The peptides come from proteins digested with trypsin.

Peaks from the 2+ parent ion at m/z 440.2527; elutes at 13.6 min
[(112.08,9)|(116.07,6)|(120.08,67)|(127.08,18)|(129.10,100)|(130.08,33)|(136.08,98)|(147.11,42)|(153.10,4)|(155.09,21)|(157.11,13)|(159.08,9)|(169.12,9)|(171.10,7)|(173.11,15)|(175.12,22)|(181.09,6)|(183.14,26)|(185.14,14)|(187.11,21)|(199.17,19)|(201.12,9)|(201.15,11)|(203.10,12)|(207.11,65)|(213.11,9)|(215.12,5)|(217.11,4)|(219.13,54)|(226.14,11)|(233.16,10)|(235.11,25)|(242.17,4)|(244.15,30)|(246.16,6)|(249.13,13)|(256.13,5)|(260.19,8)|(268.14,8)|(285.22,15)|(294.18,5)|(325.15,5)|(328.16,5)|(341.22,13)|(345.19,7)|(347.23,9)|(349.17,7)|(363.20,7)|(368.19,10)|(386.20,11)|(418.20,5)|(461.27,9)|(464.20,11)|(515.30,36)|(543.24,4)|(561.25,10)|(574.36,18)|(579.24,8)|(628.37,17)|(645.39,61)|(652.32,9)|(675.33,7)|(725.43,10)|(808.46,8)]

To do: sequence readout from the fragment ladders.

Precursor (2+) at m/z 440.2527: neutral mass 878.491 Da.

Stepping through the y ions from the C-terminus, beginning from water plus a proton (19.018):
y1 147.11: +128.09 = K
y2 260.19: +113.08 = L/I
y3 347.23: +87.04 = S
y4 461.27: +114.04 = N
y5 574.36: +113.09 = L/I
y6 645.39: +71.03 = A
y7 808.46: +163.07 = Y
End of the y ladder to MH+: 71.04 = A

Match: AYALNSIK, calculated mass 878.486 Da. These steps cannot tell L from I.

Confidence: highly likely, 90%
Fragment annotation:
- imm Y, 136.08
- a2, 207.11
- y6, 645.39
- y1, 147.11
- b2, 235.11
- y5, 574.36
- y6-NH3, 628.37
- int ALNS, 386.20
- y4, 461.27
- y3, 347.23
- y7, 808.46
- y2, 260.19